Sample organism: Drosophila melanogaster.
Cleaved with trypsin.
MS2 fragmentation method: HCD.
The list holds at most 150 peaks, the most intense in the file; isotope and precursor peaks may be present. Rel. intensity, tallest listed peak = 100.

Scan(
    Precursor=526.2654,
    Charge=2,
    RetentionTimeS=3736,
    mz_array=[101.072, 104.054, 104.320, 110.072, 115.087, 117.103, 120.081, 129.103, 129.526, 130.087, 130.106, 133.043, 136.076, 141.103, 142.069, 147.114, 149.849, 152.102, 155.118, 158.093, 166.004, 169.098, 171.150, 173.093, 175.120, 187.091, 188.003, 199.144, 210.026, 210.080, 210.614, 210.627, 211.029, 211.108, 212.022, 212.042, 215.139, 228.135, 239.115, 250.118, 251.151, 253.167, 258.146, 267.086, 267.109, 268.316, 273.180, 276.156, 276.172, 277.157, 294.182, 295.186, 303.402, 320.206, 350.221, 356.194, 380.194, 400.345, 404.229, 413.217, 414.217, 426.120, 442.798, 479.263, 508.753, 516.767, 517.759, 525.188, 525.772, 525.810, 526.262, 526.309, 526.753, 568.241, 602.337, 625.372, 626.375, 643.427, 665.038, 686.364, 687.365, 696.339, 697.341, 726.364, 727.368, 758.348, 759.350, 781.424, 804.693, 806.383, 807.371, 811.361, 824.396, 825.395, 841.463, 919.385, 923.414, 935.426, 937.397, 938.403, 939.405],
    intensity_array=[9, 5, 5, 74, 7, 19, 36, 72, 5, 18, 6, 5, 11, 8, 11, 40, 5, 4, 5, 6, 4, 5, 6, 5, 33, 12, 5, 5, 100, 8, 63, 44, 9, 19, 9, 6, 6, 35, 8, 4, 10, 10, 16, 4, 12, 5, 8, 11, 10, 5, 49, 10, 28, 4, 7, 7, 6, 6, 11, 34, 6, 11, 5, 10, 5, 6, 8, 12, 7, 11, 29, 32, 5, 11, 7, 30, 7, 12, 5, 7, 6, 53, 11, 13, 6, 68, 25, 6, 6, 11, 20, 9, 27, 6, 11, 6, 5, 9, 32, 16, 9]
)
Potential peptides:
1. VQQPAPDFK plus a sodium ion in place of a proton (+21.982 Da), site not determined - 0.90
Source protein: Thioredoxin-dependent peroxide reductase, mitochondrial (Prx3, Q9VEJ0)
Location: 42-50
Protein's organism: Drosophila melanogaster
Neutral mass: 1050.516 Da
Peak labels: 129.10 y1-H2O, 758.35 b7, 696.34 y6, 294.18 y2, 147.11 y1, 120.08 imm F, 228.14 b2, 526.26 prec++, 824.40 y7, 759.35 b7 M+1, 807.37 y7-NH3, 211.11 b2-NH3, 130.09 y1-NH3, 806.38 y7-H2O, 697.34 y6 M+1, 295.19 y2 M+1, 276.17 y2-H2O, 101.07 imm Q, 935.43 y8-NH3, 356.19 b3, 825.40 y7 M+1, 130.11 y1-H2O M+1